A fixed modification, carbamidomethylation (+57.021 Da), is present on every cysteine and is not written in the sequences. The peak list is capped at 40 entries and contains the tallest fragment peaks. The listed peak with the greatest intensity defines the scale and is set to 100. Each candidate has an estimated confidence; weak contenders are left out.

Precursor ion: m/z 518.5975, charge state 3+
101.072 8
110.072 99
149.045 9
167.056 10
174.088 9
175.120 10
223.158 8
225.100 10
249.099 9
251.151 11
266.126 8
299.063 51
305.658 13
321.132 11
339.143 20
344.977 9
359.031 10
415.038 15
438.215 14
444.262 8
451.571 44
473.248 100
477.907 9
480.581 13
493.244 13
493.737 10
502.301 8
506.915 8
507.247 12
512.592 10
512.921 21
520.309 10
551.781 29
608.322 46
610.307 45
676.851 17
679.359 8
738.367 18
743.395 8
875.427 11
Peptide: NSHLVQHQHPNSR [almost certain]
Molecular formula: C64H100N26O20 | Protein match: Zinc finger protein 8 (ZNF8, P17098) | Residues: 509-521 | Protein's organism: Homo sapiens | Order not fixed by the main ion series: V5-Q6, P10-S12
Ions assigned:
imm(Q): 101.072
imm(H): 110.072
a_2: 174.088
y_1: 175.120
int(HL-CO): 223.158
int(SH): 225.100
int(HL): 251.151
int(QH): 266.126
y_5^2: 305.658
b_3-H2O: 321.132
b_3: 339.143
y_7^2: 438.215
y_11^3: 451.571
y_4: 473.248
y_12^3: 480.581
y_8-H2O^2: 493.244
y_8-NH3^2: 493.737
precursor-H2O^3: 512.592
precursor-NH3^3: 512.921
y_9^2: 551.781
y_10^2: 608.322
y_5: 610.307
y_11^2: 676.851
b_6: 679.359
y_6: 738.367
y_7: 875.427

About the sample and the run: Organism of origin: Homo sapiens. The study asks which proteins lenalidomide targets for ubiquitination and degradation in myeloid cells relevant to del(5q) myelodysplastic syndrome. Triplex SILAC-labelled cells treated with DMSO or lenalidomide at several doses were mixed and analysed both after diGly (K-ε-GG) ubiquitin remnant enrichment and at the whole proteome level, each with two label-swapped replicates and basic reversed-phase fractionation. Sample details: extract: whole proteome; method: triplex SILAC (light/medium/heavy), basic reversed-phase fractionation, Q Exactive; silac mix: light DMSO, medium lenalidomide 1 uM, heavy lenalidomide 10 uM; fraction: 14. Proteins were digested with trypsin. Peptides were fragmented with HCD.